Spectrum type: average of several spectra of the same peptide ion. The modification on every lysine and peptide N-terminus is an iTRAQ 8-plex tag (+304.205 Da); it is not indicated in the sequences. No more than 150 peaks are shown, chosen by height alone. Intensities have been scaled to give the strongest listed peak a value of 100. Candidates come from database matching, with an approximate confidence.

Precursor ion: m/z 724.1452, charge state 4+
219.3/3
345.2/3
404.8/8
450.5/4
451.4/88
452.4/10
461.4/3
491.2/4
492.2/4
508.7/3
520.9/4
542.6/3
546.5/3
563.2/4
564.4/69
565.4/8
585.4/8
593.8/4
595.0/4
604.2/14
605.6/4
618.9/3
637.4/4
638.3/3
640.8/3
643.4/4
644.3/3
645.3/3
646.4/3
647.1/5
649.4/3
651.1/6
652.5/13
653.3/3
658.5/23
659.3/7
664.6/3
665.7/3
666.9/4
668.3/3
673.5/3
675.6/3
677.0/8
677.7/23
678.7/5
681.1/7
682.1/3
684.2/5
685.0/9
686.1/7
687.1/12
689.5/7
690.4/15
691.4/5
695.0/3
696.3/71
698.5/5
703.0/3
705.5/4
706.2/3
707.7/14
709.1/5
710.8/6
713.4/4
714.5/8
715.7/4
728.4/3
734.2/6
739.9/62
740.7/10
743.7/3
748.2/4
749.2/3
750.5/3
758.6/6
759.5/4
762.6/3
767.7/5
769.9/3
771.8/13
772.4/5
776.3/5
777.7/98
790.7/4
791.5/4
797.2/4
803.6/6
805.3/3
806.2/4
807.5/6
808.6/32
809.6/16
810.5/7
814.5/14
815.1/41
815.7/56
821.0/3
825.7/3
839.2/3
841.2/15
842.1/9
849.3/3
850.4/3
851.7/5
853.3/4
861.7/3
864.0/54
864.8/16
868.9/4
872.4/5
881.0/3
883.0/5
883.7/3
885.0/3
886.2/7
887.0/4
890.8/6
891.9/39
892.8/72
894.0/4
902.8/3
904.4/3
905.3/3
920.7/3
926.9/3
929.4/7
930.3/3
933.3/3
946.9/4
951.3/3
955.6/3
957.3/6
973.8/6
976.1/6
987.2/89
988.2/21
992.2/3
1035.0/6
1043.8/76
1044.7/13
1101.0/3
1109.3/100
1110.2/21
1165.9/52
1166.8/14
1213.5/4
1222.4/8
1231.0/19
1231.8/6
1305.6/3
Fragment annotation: 451.4: y1, 564.4: y2, 677.7: y3, 808.6: y4, 740.7: y10²⁺, 707.7: b10²⁺, 815.1: b12²⁺, 987.2: b15²⁺, 1043.8: b16²⁺, 1109.3: b17²⁺, 1165.9: b18²⁺, 1222.4: b19²⁺, 452.4: y1 M+1, 565.4: y2 M+1, 678.7: y3 M+1, 809.6: y4 M+1
Possible identities:
  IITHPN[+0.9840]FN[+0.9840]GNTLDNDIMLIK (moderate)
  IITHPNFN[+0.9840]GN[+0.9840]TLDNDIMLIK (very low)
  IITHPN[+0.9840]FNGN[+0.9840]TLDNDIMLIK (very low)
The peaks do not settle the modification site.

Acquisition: The sample under study is from Arabidopsis thaliana. Fragmentation method: CID. The fragment scans are low resolution (about ±0.5 m/z).